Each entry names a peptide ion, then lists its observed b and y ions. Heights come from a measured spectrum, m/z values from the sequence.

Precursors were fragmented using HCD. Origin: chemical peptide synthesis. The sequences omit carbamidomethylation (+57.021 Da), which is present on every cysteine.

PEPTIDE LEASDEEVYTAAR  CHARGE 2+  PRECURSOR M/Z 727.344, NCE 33
175.119	120	y1
243.134	999	b2
246.156	70	y2
314.171	160	b3
317.193	110	y3
401.203	40	b4
418.241	230	y4
516.230	30	b5
581.304	529	y5
645.273	10	b6
680.373	350	y6
774.315	10	b7
809.415	300	y7
938.458	260	y8
1053.485	240	y9
1140.517	400	y10
1211.554	619	y11
1340.596	70	y12

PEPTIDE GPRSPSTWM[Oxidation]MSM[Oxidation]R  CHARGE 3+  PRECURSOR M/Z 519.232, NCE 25
155.081	20	b2
175.119	90	y1
248.137	80	b5++
270.617	40	y4++
291.653	30	b6++
311.183	20	b3
322.154	40	y2
342.177	60	b7++
344.135	240	y5++
398.215	40	b4
409.186	280	y3
435.217	350	b8++
437.174	509	y6++
487.698	90	y7++
508.735	320	b9++
540.227	889	y4
574.255	40	b10++
579.741	10	y9++
582.299	200	b6
623.257	360	y10++
683.347	739	b7
687.262	999	y5
869.426	200	b8
873.342	170	y6
974.389	30	y7
1016.462	40	b9

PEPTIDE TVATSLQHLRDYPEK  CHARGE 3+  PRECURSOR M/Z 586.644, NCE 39
147.113	440	y1
201.123	999	b2
272.160	60	b3
276.155	150	y2
373.208	849	y3
529.275	80	y8++
536.271	420	y4
593.304	80	y9++
693.362	130	y11++
743.886	140	y12++
779.405	370	y13++
807.400	200	y6
920.484	300	y7
951.526	180	b9
1057.542	609	y8
1185.601	400	y9
1385.717	80	y11

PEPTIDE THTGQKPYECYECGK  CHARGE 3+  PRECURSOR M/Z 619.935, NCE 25
239.114	428	b2
340.162	71	b3
364.165	48	y3
457.230	24	b8++
603.234	143	y9++
653.337	24	b6
667.281	48	y10++
747.820	48	b12++
759.821	214	y12++
810.345	999	y13++
816.302	48	y6
945.344	48	y7
1205.460	119	y9

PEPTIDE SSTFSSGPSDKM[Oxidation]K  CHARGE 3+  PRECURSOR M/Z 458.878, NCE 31
147.113	120	y1
175.071	400	b2
211.625	30	y3++
294.148	110	y2
361.181	220	y6++
389.692	260	y7++
422.243	170	y3
433.208	340	y8++
476.724	999	y9++
537.270	70	y4
541.243	110	b11++
550.258	609	y10++
600.782	470	y11++
624.302	130	y5
644.298	160	y12++
721.355	240	y6
778.376	280	y7
865.408	240	y8
952.440	440	y9
1099.509	30	y10

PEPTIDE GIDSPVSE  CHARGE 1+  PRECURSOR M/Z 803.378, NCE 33
148.060	30	y1
171.113	160	b2
235.092	250	y2
286.140	160	b3
334.161	60	y3
373.172	200	b4
431.214	999	y4
470.225	180	b5
518.246	120	y5
569.293	150	b6
656.325	50	b7

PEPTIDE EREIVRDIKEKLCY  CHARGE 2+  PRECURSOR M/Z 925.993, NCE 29
286.151	140	b2
342.112	156	y2
415.194	125	b3
449.741	78	b7++
455.196	47	y3
583.291	312	y4
634.852	203	b10++
698.899	531	b11++
712.333	125	y5
755.441	375	b12++
783.447	140	b6
835.456	421	b13++
840.428	94	y6
861.472	999	y13++
898.474	453	b7
953.512	453	y7
1068.539	125	y8
1139.653	78	b9
1224.641	62	y9
1268.696	62	b10
1565.836	109	y12

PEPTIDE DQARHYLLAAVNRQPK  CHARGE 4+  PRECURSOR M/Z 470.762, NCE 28
244.093	77	b2
244.166	77	y2
304.649	230	b5++
386.180	384	b6++
406.741	77	y7++
442.259	845	y8++
442.722	230	b7++
498.801	999	y9++
534.783	154	b9++
546.318	615	y14+++
555.343	615	y10++
570.301	154	b10++
608.290	384	b5
636.875	154	y11++
642.368	77	y5

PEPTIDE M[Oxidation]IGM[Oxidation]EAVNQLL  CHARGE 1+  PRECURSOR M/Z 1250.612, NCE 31
261.127	212	b2
318.148	515	b3
465.184	626	b4
487.287	81	y4
594.226	646	b5
665.263	999	b6
764.332	767	b7
878.375	313	b8
1006.433	353	b9
1119.517	81	b10

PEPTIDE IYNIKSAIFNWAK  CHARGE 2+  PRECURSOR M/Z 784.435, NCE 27
147.113	200	y1
218.150	230	y2
277.155	350	b2
391.198	999	b3
404.229	130	y3
504.282	250	b4
518.272	150	y4
532.798	60	y9++
632.377	40	b5
646.362	500	y11++
665.341	250	y5
719.409	90	b6
727.893	410	y12++
778.425	190	y6
790.446	90	b7
849.462	230	y7
903.530	150	b8
936.494	859	y8
1050.598	110	b9
1064.589	749	y9
1164.641	170	b10
1177.673	150	y10
1291.716	160	y11
1350.720	40	b11
1421.758	60	b12

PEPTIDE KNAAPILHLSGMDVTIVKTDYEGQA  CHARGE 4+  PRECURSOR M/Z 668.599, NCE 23
218.114	125	y2
275.135	125	y3
385.219	50	b4
423.253	75	b8++
479.795	75	b9++
483.262	25	b14+++
516.945	325	b15+++
523.311	25	b10++
551.822	25	b11++
554.640	25	b16+++
562.285	75	y10++
587.662	50	b17+++
617.342	75	b12++
630.361	50	b18+++
662.343	50	y12++
674.856	475	b13++
702.386	250	b20+++
724.390	724	b14++
756.740	250	b21+++
774.914	774	b15++
799.754	999	b22+++
810.418	100	y23+++
818.761	500	b23+++
831.456	599	b16++
861.448	150	b24+++
880.990	699	b17++
911.411	50	y8
1010.479	75	y9